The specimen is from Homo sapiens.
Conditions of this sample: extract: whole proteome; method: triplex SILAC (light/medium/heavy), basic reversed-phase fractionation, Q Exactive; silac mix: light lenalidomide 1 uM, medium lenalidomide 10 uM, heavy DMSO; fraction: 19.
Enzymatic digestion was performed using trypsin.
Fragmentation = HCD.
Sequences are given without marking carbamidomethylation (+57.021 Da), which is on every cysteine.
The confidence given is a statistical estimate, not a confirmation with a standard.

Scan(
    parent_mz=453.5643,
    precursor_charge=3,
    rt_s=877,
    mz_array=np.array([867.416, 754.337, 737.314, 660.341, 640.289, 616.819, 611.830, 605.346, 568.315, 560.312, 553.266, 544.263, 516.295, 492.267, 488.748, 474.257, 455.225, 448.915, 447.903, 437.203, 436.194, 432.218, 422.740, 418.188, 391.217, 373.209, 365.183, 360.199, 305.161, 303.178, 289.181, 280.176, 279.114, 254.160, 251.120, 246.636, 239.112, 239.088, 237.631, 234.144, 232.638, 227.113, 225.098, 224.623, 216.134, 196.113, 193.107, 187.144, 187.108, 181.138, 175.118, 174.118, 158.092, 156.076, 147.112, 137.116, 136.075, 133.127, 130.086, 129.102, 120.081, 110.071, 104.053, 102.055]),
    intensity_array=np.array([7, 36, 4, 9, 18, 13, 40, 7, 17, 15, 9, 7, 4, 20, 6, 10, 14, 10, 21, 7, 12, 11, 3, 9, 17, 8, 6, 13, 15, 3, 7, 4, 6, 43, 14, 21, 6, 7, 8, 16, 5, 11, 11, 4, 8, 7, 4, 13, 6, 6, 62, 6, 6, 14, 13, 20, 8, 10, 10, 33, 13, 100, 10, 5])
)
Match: RPHTLNSTSMSK (0.99)
Error: -4.5 ppm
Matched intensity: 51%
Precursor neutral mass: 1357.671 Da
Order taken from the database: R1-P2, T8-S9
Labelled peaks: Imm-M (104.053), Imm-H (110.071), y1-H2O (129.102), y1-NH3 (130.086), y1 (147.112), b3-H2O 2+ (187.108), b3 2+ (196.113), y2-H2O (216.134), y2 (234.144), b4-H2O 2+ (237.631), int. HT (239.112), b4 2+ (246.636), b2 (254.160), b5 2+ (303.178), b6 2+ (360.199), y3 (365.183), b3-H2O (373.209), b3 (391.217), b4-H2O (474.257), b9-H2O 2+ (488.748), b4 (492.267), y10-H2O 2+ (544.263), y5 (553.266), b5 (605.346), y6 (640.289), y7-NH3 (737.314), y7 (754.337), y8 (867.416)